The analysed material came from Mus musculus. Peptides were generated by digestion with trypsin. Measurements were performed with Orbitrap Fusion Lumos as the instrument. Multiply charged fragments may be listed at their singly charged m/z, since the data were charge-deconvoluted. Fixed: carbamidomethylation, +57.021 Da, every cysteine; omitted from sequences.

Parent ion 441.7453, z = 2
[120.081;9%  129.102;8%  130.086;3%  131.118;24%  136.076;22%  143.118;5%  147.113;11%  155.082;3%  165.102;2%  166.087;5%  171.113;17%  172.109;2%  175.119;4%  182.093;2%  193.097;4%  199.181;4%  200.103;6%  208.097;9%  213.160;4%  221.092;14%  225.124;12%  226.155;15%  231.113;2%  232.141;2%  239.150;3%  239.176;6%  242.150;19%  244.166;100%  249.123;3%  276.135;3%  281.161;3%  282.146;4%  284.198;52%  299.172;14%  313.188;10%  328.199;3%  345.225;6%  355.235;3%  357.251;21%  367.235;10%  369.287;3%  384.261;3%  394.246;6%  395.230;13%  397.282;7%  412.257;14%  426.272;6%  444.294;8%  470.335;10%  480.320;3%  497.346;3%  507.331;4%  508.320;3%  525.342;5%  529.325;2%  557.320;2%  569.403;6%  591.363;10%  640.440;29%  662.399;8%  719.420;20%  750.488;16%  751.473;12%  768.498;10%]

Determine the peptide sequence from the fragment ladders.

From precursor m/z 441.7453 and charge 2+, the neutral mass comes to 881.476 Da.

Starting from water plus a proton (19.018), the y series reads from the C-terminus:
y1 175.119: +156.101 = R
y2 232.141: +57.022 = G
y3 345.225: +113.084 = L/I
y4 444.294: +99.069 = V
y5 591.363: +147.069 = F
y6 662.399: +71.036 = A
y7 719.420: +57.021 = G
The last y ion falls 163.06 short of MH+, which corresponds to Y

The peptide YGAFVLGR is the match, with a theoretical mass of 881.476 Da. The masses do not tell L from I, so that choice is not read from the ladders.

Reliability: 99%
Annotation:
175.119 → y1
232.141 → y2
345.225 → y3
444.294 → y4
591.363 → y5
662.399 → y6
719.420 → y7
221.092 → b2
328.199 → y3-NH3
193.097 → a2
120.081 → immonium F
136.076 → immonium Y